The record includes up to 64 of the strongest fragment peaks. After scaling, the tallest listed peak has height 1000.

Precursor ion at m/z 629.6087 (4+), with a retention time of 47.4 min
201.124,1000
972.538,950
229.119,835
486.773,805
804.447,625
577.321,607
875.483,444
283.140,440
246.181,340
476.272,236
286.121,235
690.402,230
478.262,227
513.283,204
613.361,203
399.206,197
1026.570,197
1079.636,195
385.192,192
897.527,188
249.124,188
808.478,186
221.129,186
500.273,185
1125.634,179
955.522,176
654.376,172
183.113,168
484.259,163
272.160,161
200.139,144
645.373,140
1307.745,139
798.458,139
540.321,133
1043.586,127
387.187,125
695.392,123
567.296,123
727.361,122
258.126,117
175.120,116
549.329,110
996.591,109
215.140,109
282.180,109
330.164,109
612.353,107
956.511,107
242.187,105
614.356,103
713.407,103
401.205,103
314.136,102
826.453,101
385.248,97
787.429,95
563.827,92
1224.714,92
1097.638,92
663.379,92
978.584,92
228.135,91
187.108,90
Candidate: VETGILKPGMVVTFAPANLTTEVK
Certainty: confident
Molecular formula: C114H191N27O34S
Error: +11.5 ppm
Bonds covered: 16 of 23
Residues the ladder does not order: V1-E2, K7-M10, F14-A15, T21-E22, V23-K24
Interpreted peaks: NL-CO internal at 200.139, a2 at 201.124, LT internal at 215.140, TF-CO internal at 221.129, NL internal at 228.135, b2 at 229.119, LK internal at 242.187, y2 at 246.181, TF internal at 249.124, TGI internal at 272.160, PAN internal at 283.140, PGM internal at 286.121, b3 at 330.164, PGMV internal at 385.192, TGIL internal at 385.248, b4 at 387.187, ETGI internal at 401.205, y4 at 476.272, y9-NH3++ at 478.262, PGMVV internal at 484.259, y9++ at 486.773, b5 at 500.273, y10-H2O++ at 513.283, y5 at 577.321, b6 at 613.361, b13-H2O++ at 654.376, b13++ at 663.379, y6 at 690.402, y7-NH3 at 787.429, y7 at 804.447, y8 at 875.483, y9 at 972.538, b10 at 1026.570, a11 at 1097.638, b11 at 1125.634, b12 at 1224.714, b13-H2O at 1307.745

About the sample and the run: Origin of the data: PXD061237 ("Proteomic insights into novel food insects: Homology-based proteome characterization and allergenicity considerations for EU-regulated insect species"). The digest was prepared with trypsin. Run on Q Exactive HF.